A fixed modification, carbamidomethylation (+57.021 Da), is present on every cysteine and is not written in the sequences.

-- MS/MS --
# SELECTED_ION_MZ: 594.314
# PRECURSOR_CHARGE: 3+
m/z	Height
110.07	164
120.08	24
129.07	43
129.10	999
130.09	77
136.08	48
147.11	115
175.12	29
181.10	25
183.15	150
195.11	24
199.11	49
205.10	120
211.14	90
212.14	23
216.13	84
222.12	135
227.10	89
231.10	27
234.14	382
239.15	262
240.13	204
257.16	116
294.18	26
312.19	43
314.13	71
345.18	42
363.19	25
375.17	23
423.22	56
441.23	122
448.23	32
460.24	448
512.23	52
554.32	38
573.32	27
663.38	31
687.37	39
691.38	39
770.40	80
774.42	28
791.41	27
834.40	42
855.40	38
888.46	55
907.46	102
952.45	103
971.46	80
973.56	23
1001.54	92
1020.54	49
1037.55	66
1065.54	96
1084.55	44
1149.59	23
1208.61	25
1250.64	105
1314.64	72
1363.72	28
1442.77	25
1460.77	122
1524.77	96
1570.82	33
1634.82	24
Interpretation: KQPLTELHM(+15.99)NIPESK
Estimated confidence: 0.99
Mods: oxidation on M9
Calculated mass: 1779.9189 Da
Matched intensity: 81%
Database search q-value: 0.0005
Explained peaks:
imm. H	110.07
b2-H2O²⁺	120.08
y1-H2O	129.10
y1-NH3	130.09
y1	147.11
int. PL-CO	183.15
int. PE-CO	199.11
int. PL	211.14
y2-H2O	216.13
int. PE	227.10
int. TE	231.10
y2	234.14
b2-H2O	239.15
b2-NH3	240.13
b2	257.16
int. PLT-H2O	294.18
int. PLT	312.19
int. PES	314.13
y3-H2O	345.18
y3	363.19
int. M(+15.99)NI	375.17
int. PLTE	441.23
y4	460.24
int. LHM(+15.99)N	512.23
int. PLTEL	554.32
y5	573.32
y6	687.37
int. PLTELH	691.38
y7-CH4SO	770.40
y7	834.40
y8-CH4SO	907.46
y8	971.46
y9-CH4SO	1020.54
y9	1084.55
y10-CH4SO	1149.59
b10	1208.61
y11-CH4SO	1250.64
y11	1314.64
y12-CH4SO	1363.72
y13-CH4SO	1460.77
y13	1524.77
b14-CH4SO	1570.82
b14	1634.82

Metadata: The study's record names Spodoptera frugiperda and Trichoplusia ni. Experimental condition: strain: Sf21; material: cells; extract: tryptic peptides, high pH reversed-phase prefractionated; method: MaxQuant Andromeda peak list, HCD FTMS. Proteins were cut into peptides with trypsin. Note that fragments of known charge are reported as if singly charged.